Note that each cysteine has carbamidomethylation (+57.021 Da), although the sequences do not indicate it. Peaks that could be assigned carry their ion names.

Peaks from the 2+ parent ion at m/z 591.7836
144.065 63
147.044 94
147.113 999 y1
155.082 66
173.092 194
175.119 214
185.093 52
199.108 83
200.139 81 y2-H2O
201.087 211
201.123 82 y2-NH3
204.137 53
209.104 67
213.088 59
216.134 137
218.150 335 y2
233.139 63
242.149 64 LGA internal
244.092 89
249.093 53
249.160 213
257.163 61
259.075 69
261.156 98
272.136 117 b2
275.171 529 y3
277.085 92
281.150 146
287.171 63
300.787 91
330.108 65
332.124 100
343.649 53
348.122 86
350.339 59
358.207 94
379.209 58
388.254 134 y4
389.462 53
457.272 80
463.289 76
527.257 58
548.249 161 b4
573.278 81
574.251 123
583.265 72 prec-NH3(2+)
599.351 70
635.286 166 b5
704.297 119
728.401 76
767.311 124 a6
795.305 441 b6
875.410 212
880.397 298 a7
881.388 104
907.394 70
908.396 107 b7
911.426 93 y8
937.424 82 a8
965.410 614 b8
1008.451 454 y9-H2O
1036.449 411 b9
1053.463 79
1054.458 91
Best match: RDFESCLGAK
Match probability: 99%
Calculated mass: 1181.5499 Da
Bonds covered: 7 of 9
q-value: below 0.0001
Organism: Rattus norvegicus
Order taken from the database: R1-D2, F3-E4

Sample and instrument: The sample was sourced from Rattus norvegicus. Conditions of this sample: strain: Sprague-Dawley; material: liver; treatment: disulfiram; dose: 100 mg/kg body weight; medium: standard diet; time: 12 weeks. The protein sample was treated with trypsin for digestion. Mass spectrometer Q Exactive, fragmentation HCD.